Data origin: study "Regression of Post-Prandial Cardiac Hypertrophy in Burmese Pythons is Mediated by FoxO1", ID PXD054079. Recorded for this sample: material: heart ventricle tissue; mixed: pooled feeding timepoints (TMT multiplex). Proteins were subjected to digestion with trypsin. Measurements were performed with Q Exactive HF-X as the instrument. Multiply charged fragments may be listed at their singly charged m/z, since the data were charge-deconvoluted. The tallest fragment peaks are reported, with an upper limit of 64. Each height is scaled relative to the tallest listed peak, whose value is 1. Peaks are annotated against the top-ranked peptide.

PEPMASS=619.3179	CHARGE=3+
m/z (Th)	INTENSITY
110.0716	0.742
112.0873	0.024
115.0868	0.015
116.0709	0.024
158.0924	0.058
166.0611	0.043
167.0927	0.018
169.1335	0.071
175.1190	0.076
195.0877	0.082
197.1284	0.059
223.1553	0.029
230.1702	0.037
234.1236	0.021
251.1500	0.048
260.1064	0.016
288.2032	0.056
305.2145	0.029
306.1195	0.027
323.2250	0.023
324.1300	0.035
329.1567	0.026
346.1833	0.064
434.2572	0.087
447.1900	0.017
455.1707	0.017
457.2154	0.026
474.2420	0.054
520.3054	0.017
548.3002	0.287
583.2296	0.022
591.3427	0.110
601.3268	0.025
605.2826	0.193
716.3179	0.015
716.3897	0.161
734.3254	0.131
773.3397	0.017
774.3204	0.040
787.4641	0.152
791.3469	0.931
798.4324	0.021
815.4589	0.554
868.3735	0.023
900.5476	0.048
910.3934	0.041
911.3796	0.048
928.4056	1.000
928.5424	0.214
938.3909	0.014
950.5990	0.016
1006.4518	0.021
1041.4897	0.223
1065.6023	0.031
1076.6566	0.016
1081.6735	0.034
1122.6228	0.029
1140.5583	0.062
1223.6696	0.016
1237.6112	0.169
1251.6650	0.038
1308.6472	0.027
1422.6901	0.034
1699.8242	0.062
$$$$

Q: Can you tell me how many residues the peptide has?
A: Number of residues: 15.

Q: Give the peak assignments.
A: 928.4056: y9, 791.3469: y8, 110.0716: immonium H, 815.4589: b5, 548.3002: b2, 1041.4897: y10, 928.5424: b6, 605.2826: y6, 1237.6112: y12, 716.3897: b4, 787.4641: a5, 734.3254: y7, 591.3427: a3, 434.2572: b1, 195.0877: int HG, 175.1190: y1, 169.1335: int PV-CO, 346.1833: y4, 1140.5583: y11, 197.1284: int PV, 158.0924: y1-NH3, 474.2420: y5, 900.5476: a6, 251.1500: int IH, 911.3796: y9-NH3, 910.3934: y9-H2O, 774.3204: y8-NH3, 1251.6650: b9, 324.1300: int HGE, 1422.6901: y14, 1065.6023: b7, 1122.6228: b8, 305.2145: whole tag, 223.1553: int IH-CO, 1308.6472: y13, 306.1195: int HGE-H2O, 457.2154: y5-NH3, 329.1567: y4-NH3, 601.3268: b3-H2O, 112.0873: immonium R-NH3, 798.4324: b5-NH3, 167.0927: int HG-CO, 455.1707: int HGEM, 773.3397: y8-H2O, 520.3054: a2, 260.1064: int MQ, 1223.6696: a9, 716.3179: y7-H2O

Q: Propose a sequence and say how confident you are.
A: [TMTpro]-ENAPVIHGEMQGGGR
Conf.: 99%
Alternatives: none

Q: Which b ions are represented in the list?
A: b1, b2, b4, b5, b6, b7, b8 and b9.